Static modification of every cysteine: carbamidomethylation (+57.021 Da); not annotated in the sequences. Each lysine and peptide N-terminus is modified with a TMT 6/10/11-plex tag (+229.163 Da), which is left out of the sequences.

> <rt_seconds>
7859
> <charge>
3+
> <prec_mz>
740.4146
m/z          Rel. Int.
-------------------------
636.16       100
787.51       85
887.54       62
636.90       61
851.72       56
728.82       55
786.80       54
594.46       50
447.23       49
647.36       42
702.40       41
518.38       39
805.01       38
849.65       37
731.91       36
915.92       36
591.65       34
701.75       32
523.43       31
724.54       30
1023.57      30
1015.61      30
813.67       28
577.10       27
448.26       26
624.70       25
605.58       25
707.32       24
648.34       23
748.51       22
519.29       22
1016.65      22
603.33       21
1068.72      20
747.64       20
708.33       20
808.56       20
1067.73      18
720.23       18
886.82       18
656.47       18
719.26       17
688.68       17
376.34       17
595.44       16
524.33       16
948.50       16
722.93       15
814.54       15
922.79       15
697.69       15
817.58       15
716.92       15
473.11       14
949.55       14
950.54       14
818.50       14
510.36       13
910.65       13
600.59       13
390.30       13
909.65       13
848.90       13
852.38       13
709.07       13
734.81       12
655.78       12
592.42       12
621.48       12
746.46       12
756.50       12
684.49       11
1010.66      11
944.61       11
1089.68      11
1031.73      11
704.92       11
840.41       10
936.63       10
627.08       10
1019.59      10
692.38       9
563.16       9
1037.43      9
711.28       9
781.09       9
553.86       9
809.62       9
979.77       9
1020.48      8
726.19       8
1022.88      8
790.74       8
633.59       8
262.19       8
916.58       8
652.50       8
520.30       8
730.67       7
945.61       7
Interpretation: NVQIEMAHGTTTLAFK (99%)
Mods: only the fixed ones
Calculated mass: 2218.2186 Da
Error: +1.5 ppm
Share of listed intensity explained: 18%
Cleavages seen: 10 of 15
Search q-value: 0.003
Source protein: Proteasome subunit beta type-8 (PSMB8, P28062)
Location: 64-79
Precursor neutral mass: 2218.222 Da
Order taken from the database: N1-I4, E5-M6, T12-L13
Peak labels:
y2^2+ 262.19
y1 376.34
y2 523.43
b8^2+ 577.10
y3 594.46
y3 isotope 595.44
b9^2+ 605.58
b4 684.49
y5-H2O 790.74
y5 808.56
y5 isotope 809.62
b13^2+ or b5 813.67
y6 909.65
a6 916.58
b15^2+ 922.79
b6 944.61
b6 isotope 945.61
y7 1010.66
b7 1015.61
b7 isotope 1016.65
y8 1067.73

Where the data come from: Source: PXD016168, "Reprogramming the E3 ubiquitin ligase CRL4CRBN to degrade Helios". Sample source (organism): Homo sapiens. Sample conditions: run type: fraction series; strain: Jurkat; material: cells; health: T-cell acute lymphoblastic leukemia cell line; time: 4 hours; tmt channels: vehicle (DMSO) x3, ALV1 1 µM, ALV2 1 µM; fraction: 19. The proteins had been digested by trypsin. The peptide ions were fragmented by CID; the mass spectrometer was Orbitrap Fusion Lumos. Fragment masses are of low resolution, good to about 0.5 m/z.